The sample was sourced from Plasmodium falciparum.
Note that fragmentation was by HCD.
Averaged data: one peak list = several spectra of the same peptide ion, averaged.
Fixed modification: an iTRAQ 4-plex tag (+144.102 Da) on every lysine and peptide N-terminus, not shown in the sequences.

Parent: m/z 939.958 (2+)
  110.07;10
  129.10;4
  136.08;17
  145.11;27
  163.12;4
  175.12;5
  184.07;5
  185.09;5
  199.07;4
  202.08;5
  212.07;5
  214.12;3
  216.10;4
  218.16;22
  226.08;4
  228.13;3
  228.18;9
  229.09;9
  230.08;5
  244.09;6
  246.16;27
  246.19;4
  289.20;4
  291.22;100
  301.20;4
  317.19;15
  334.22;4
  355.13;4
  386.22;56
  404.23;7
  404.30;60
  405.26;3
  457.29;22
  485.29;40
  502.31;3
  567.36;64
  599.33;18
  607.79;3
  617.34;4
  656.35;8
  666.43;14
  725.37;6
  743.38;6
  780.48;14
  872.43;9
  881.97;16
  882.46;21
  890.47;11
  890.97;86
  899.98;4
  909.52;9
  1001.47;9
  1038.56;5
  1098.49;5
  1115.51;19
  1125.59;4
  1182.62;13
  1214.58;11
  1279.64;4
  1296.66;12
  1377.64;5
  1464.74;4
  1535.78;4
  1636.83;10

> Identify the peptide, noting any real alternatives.
1) TAS[Phospho]VNGSEENVYLK - 0.99

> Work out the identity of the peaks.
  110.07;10 none
  129.10;4 none
  136.08;17 immonium Y
  145.11;27 cleaved tag
  163.12;4 none
  175.12;5 none
  184.07;5 none
  185.09;5 none
  199.07;4 none
  202.08;5 none
  212.07;5 none
  214.12;3 internal VN
  216.10;4 internal EN-28
  218.16;22 a1
  226.08;4 internal EN-18
  228.13;3 none
  228.18;9 none
  229.09;9 none
  230.08;5 none
  244.09;6 internal EN
  246.16;27 b1
  246.19;4 none
  289.20;4 a2
  291.22;100 y1
  301.20;4 none
  317.19;15 b2
  334.22;4 none
  355.13;4 none
  386.22;56 b3-98
  404.23;7 none
  404.30;60 y2
  405.26;3 none
  457.29;22 none
  485.29;40 b4-98
  502.31;3 none
  567.36;64 y3
  599.33;18 b5-98
  607.79;3 none
  617.34;4 none
  656.35;8 b6-98
  666.43;14 y4
  725.37;6 none
  743.38;6 b7-98
  780.48;14 y5
  872.43;9 b8-98
  881.97;16 none
  882.46;21 none
  890.47;11 none
  890.97;86 p-98^2
  899.98;4 none
  909.52;9 y6
  1001.47;9 b9-98
  1038.56;5 y7
  1098.49;5 none
  1115.51;19 b10-98
  1125.59;4 y8
  1182.62;13 y9
  1214.58;11 b11-98
  1279.64;4 y10-17
  1296.66;12 y10
  1377.64;5 b12-98
  1464.74;4 y12-98
  1535.78;4 y13-98
  1636.83;10 none

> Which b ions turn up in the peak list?
b1 and b2.

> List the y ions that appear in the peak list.
y1, y2, y3, y4, y5, y6, y7, y8, y9 and y10.